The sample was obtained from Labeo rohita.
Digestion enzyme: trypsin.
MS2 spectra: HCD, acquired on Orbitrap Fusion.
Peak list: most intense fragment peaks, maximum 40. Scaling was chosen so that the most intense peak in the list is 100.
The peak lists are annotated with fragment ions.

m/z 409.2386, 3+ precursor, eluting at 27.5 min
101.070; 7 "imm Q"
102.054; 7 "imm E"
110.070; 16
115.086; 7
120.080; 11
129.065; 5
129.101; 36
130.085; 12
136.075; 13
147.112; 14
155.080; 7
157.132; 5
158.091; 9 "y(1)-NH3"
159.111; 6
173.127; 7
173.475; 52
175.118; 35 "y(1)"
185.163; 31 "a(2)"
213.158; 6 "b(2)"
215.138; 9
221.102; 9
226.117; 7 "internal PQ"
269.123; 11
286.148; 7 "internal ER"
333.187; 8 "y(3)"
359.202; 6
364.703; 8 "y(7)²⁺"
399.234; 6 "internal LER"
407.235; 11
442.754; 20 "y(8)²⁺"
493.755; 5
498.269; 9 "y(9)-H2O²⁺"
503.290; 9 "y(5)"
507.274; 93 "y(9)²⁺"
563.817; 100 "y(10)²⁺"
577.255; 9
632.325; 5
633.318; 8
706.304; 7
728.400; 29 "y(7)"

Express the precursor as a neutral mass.
(m/z − 1.00728) × 3 = 1224.694 Da.

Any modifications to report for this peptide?
The answer is no.

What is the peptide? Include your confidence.
VLERPQAVSAR (prob. 0.99)